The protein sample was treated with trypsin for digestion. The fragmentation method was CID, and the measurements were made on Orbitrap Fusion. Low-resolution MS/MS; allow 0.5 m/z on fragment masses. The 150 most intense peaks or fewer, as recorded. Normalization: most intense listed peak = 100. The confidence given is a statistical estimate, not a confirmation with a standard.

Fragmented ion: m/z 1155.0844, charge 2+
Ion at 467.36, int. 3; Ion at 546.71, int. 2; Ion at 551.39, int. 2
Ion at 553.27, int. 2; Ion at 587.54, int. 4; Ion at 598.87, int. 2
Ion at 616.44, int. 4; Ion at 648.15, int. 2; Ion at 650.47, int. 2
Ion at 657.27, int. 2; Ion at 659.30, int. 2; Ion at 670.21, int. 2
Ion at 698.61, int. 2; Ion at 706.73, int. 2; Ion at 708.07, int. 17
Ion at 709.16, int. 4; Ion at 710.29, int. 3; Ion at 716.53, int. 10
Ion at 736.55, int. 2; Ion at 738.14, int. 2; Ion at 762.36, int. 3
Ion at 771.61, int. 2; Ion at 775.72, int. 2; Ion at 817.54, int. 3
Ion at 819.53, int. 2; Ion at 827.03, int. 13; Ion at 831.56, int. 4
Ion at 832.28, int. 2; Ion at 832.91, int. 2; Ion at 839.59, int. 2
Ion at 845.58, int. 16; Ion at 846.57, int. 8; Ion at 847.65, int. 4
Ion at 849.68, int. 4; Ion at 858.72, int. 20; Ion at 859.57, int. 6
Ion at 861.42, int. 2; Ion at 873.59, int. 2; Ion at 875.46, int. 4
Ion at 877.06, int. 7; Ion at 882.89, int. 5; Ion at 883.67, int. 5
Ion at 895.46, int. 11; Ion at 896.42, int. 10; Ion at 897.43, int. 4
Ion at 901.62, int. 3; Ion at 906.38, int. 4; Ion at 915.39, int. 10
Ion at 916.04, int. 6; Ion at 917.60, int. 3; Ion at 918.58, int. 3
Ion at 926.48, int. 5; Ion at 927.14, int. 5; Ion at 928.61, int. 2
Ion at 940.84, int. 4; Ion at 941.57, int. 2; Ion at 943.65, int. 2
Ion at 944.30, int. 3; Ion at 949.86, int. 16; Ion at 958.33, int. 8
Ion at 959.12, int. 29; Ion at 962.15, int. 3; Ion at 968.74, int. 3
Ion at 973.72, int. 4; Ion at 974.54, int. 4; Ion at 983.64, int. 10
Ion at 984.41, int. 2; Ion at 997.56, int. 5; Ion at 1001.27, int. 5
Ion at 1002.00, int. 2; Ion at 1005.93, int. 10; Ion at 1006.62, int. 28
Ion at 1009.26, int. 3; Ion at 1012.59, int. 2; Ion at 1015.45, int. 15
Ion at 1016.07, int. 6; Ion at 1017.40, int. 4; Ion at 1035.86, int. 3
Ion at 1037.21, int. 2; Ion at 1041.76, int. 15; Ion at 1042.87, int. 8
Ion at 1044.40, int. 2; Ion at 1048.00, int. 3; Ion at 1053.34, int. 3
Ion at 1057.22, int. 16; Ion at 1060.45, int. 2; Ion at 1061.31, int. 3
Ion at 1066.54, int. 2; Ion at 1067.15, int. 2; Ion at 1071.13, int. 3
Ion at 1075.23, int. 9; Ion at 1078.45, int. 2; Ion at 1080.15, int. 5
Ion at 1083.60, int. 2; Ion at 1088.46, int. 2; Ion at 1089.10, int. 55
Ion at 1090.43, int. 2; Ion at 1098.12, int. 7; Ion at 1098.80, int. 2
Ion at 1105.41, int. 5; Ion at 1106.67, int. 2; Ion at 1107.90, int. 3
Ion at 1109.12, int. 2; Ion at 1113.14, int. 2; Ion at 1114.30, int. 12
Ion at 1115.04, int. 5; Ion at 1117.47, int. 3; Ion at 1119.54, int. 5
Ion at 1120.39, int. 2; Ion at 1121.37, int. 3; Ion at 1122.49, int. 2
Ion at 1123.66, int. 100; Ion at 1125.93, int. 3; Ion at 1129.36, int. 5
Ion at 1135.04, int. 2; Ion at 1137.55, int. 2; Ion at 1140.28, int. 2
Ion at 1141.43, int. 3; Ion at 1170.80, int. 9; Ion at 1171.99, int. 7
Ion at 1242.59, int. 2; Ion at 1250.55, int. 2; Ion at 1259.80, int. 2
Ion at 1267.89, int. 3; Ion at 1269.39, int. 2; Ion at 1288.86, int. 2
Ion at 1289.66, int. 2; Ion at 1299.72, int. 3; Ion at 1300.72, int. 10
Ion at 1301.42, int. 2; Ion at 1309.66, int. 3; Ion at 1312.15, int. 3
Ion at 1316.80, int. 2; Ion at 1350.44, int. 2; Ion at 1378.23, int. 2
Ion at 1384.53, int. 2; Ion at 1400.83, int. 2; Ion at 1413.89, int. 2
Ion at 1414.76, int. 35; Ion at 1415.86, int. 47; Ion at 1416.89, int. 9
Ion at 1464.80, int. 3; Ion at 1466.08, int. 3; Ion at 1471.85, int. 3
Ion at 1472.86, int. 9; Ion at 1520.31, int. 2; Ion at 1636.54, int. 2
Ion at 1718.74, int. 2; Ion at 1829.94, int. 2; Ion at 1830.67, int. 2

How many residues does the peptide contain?
A total of 16 residues.

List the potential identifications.
* (+229.16)-K(+229.16)EEPVEEDGPM(+15.99)LSLFD: 0.99

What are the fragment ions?
1414.76 -> b8; 858.72 -> b11^2+; 708.07 -> b8^2+; 845.58 -> b3; 1041.76 -> b5; 895.46 -> y8; 716.53 -> b2; 1170.80 -> b6; 1042.87 -> b5 isotope; 846.57 -> b3 isotope; 1171.99 -> b6 isotope; 587.54 -> b1; 817.54 -> a3; 1471.85 -> b9; 1464.80 -> y13; 1299.72 -> b7; 1250.55 -> y11-H2O; 698.61 -> b2-H2O